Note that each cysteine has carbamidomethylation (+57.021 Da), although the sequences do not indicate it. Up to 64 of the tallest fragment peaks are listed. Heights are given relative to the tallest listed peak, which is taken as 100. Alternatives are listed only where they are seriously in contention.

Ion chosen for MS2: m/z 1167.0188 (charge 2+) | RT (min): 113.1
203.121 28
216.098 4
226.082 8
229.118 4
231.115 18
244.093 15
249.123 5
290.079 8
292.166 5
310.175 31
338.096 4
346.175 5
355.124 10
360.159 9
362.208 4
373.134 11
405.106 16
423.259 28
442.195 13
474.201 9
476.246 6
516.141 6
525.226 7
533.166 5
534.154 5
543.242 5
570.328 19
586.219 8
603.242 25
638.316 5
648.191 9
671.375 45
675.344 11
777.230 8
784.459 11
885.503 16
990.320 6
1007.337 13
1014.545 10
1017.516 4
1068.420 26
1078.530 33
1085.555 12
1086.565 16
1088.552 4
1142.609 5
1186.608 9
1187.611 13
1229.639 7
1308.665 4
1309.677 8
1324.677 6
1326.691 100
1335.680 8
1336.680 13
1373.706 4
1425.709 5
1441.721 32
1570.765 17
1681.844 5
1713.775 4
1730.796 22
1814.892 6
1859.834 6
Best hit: MVENECEDPSQETITFLYK [very strong]
Molecular formula: C100H153N23O37S2; Mass error: -0.4 ppm; Bond coverage: 16 of 18; From protein: DNA mismatch repair protein Msh6 (MSH6, P52701); Protein positions: 1270-1288; Organism: Homo sapiens; Neutral mass: 2332.023 Da; Stretches of unproven order: M1-V2, Y18-K19
Fragment ions: [(310.175, "y2"), (423.259, "y3"), (570.328, "y4"), (671.375, "y5"), (784.459, "y6"), (885.503, "y7"), (1014.545, "y8"), (1142.609, "y9"), (1229.639, "y10"), (1326.691, "y11"), (1441.721, "y12"), (1570.765, "y13"), (1730.796, "y14"), (1859.834, "y15"), (231.115, "b2"), (360.159, "b3"), (474.201, "b4"), (603.242, "b5"), (1007.337, "b8"), (292.166, "y2-18"), (1309.677, "y11-17"), (1713.775, "y14-17"), (586.219, "b5-17"), (990.320, "b8-17"), (203.121, "a2"), (216.098, "int. SQ"), (226.082, "int. EN-18"), (229.118, "int. VE"), (244.093, "int. EN"), (249.123, "int. TF"), (290.079, "int. EC"), (355.124, "int. ENE-18"), (362.208, "int. ITF"), (373.134, "int. ENE"), (405.106, "int. CED"), (442.195, "int. PSQE"), (533.166, "int. ENEC"), (543.242, "int. PSQET")]

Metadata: Sample source (organism): Homo sapiens. Conditions of this sample: strain: K562; treatment: none (nuclear proteome); extract: nuclear extract, FASP digest; method: label-free, SAX fractionation; fraction: SAX pH 3. Precursor fragmentation: HCD.